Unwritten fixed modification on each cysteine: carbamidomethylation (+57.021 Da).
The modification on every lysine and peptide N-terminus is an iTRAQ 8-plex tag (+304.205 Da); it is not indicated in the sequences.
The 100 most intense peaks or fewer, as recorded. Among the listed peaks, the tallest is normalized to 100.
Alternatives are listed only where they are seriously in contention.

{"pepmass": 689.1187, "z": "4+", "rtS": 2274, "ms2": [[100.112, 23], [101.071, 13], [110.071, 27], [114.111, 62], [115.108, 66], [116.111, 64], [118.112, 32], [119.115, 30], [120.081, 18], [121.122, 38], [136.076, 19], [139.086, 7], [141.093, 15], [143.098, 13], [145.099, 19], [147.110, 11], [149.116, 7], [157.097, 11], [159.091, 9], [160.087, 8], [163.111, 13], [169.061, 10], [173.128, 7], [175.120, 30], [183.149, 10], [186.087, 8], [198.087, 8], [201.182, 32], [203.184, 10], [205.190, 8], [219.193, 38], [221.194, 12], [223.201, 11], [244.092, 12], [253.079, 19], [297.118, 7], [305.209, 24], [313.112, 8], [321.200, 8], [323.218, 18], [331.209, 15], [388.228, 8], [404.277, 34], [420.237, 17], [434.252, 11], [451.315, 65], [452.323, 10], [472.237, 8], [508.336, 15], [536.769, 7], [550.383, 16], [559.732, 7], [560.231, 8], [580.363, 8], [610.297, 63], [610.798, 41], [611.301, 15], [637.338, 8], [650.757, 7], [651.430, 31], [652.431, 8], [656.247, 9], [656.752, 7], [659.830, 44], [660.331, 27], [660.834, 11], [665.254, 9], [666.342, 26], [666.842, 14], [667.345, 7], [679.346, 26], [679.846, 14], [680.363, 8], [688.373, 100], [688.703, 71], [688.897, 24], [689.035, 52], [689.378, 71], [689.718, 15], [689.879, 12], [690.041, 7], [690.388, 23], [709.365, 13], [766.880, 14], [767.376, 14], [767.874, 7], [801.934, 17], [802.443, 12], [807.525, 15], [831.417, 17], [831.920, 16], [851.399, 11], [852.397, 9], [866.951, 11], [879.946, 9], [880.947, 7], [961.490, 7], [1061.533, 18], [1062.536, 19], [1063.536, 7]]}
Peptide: DIHGESFEVVDQSAQGVTVK (confidence 99%)
Share of listed intensity explained: 39%; Cleavages seen: 10 of 19; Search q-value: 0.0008; Protein's organism: Penaeus vannamei; Residues whose order the peaks leave open: I2-S6, F7-E8, Q12-Q15, G16-V17
Fragment matches: 451.315 is y1 +K, 550.383 is y2 +V, 651.430 is y3 +T, 807.525 is y5 +GV, 420.237 is b1 +D, 472.237 is b6 2+, 610.297 is b8 2+ +FE, 659.830 is b9 2+ +V, 709.365 is b10 2+ +V, 766.880 is b11 2+ +D, 536.769 is b7-H2O 2+, 101.071 is imm. Q, 110.071 is imm. H, 305.209 is tag ion, 114.111 is tag reporter, 115.108 is tag reporter, 116.111 is tag reporter, 118.112 is tag reporter, 119.115 is tag reporter, 121.122 is tag reporter, 452.323 is y1 isotope, 610.798 is b8 2+ isotope, 611.301 is b8 2+ 2nd isotope, 652.431 is y3 isotope, 660.331 is b9 2+ isotope, 660.834 is b9 2+ 2nd isotope, 767.376 is b11 2+ isotope, 767.874 is b11 2+ 2nd isotope

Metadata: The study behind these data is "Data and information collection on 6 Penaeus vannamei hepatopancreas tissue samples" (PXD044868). Sample species: Penaeus vannamei. The sample: material: hepatopancreas; treatment: white spot syndrome virus infection; time: 12 h post infection. The enzyme used for digestion was trypsin. The peptides were measured on Q Exactive HF.